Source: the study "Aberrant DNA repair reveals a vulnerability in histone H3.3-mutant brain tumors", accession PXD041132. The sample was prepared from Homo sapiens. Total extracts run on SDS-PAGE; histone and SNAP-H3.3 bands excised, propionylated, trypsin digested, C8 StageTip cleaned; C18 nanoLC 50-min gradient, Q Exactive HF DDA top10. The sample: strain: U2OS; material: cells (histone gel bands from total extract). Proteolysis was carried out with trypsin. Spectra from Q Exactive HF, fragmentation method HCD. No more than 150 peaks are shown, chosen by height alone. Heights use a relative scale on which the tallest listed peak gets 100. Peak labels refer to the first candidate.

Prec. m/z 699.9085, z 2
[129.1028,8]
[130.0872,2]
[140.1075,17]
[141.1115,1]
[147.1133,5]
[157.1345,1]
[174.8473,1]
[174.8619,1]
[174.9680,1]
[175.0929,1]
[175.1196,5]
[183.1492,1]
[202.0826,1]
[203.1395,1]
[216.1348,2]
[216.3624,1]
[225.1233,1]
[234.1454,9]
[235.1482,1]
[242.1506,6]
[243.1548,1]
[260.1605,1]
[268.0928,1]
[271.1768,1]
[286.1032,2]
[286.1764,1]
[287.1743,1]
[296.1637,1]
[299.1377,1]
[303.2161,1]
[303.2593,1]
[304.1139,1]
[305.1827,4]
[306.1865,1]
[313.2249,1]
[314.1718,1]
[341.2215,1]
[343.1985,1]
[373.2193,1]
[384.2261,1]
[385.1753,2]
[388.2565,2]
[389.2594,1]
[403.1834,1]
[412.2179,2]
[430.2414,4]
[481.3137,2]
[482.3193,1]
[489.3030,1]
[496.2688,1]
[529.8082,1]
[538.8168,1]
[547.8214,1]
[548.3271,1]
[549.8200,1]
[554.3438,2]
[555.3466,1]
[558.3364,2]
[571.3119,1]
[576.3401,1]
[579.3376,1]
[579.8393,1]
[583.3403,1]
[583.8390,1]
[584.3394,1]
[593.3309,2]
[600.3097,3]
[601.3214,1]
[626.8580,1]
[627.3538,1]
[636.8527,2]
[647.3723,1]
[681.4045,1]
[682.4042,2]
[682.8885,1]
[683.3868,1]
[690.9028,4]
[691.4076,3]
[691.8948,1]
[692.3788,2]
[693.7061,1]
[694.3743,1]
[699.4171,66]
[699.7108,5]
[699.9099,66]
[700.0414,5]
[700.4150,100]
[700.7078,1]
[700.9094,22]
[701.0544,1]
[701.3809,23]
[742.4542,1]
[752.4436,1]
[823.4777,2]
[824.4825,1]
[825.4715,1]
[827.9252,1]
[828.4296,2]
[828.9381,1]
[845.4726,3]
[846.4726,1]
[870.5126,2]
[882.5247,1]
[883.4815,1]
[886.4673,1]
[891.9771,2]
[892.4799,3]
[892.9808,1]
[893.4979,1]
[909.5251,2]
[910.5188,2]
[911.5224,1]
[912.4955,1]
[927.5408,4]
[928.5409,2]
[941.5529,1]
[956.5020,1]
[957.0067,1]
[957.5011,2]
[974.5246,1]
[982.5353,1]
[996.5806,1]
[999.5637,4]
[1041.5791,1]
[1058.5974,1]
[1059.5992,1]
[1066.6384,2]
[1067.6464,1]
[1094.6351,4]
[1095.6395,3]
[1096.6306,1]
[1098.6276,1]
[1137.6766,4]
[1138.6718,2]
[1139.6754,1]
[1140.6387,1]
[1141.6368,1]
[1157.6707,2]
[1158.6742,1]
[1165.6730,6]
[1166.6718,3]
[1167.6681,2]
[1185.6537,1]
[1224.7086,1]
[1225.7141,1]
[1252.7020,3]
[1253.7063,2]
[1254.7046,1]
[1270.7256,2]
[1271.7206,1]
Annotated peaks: 147.1133 is y1 +K | 234.1454 is y2 +S | 305.1827 is y3 +A | 489.3030 is y4 +K[Propionyl] | 576.3401 is y5 +S | 647.3723 is y6 +A | 845.4726 is y8 +PT | 1058.5974 is y10 +GR | 529.8082 is y10^2 | 1157.6707 is y11 +V | 579.3376 is y11^2 | 242.1506 is b2 +GK[Propionyl] | 341.2215 is b3 +V | 554.3438 is b5 +GR | 752.4436 is b7 +PT | 823.4777 is b8 +A | 910.5188 is b9 +S | 1094.6351 is b10 +K[Propionyl] | 547.8214 is b10^2 | 1165.6730 is b11 +A | 583.3403 is b11^2 | 1252.7020 is b12 +S | 626.8580 is b12^2 | 129.1028 is y1-18 | 130.0872 is y1-17 | 216.1348 is y2-18 | 287.1743 is y3-18 | 1041.5791 is y10-17 | 1140.6387 is y11-17 | 225.1233 is b2-17 | 538.8168 is b10-18^2 | 313.2249 is a3 | 882.5247 is a9 | 1066.6384 is a10 | 1137.6766 is a11 | 1224.7086 is a12 | 690.9028 is p-18^2 | 699.9099 is p^2 | 343.1985 is int ASK[Propionyl] | 235.1482 is y2+i | 243.1548 is b2+i | 306.1865 is y3+i | 548.3271 is b10^2+i | 555.3466 is b5+i | 579.8393 is y11^2+i | 583.8390 is b11^2+i | 584.3394 is b11^2+2i | 627.3538 is b12^2+i | 691.4076 is p-18^2+i | 700.4150 is p^2+i | 824.4825 is b8+i | 846.4726 is y8+i | 911.5224 is b9+i | 1059.5992 is y10+i | 1067.6464 is a10+i | 1095.6395 is b10+i | 1138.6718 is a11+i | 1139.6754 is a11+2i | 1141.6368 is y11-17+i | 1158.6742 is y11+i | 1166.6718 is b11+i | 1167.6681 is b11+2i | 1225.7141 is a12+i | 1253.7063 is b12+i | 1254.7046 is b12+2i
Candidate: GK[Propionyl]VGRPTASK[Propionyl]ASK
Confidence in the match: 90%
Mods: propionylation on K2 and propionylation on K10 | Chemical formula: C60H107N19O19 | Mass error: +2.4 ppm | Intensity explained: 54% | Observed mass: 1397.802 Da | Residues whose order the peaks leave open: G1-K2, G4-R5, P6-T7